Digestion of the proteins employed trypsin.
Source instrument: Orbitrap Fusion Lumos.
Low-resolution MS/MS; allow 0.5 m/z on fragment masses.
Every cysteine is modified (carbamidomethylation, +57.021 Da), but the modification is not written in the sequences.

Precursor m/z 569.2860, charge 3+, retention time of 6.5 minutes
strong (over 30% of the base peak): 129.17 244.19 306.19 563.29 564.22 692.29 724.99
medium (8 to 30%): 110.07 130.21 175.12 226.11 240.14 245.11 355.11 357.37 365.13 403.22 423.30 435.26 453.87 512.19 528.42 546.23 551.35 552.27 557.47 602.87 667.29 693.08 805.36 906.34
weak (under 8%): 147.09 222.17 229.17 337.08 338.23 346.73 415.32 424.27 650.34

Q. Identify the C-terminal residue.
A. Arginine, symbol R.

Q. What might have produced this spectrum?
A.
1. EKDELNATLKEEMR (0.99)

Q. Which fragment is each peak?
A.
175.12,y1
306.19,y2
435.26,y3
564.22,y4
692.29,y5
346.73,y5++
805.36,y6
403.22,y6++
906.34,y7
453.87,y7++
602.87,y10++
667.29,y11++
724.99,y12++
365.13,b6++
240.14,b2-H2O
355.11,b3-H2O
546.23,y9++ or y4-H2O
563.29,p-H2O+++

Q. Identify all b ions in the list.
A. b6.

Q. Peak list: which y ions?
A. y1, y2, y3, y4, y5, y6, y7, y10, y11 and y12.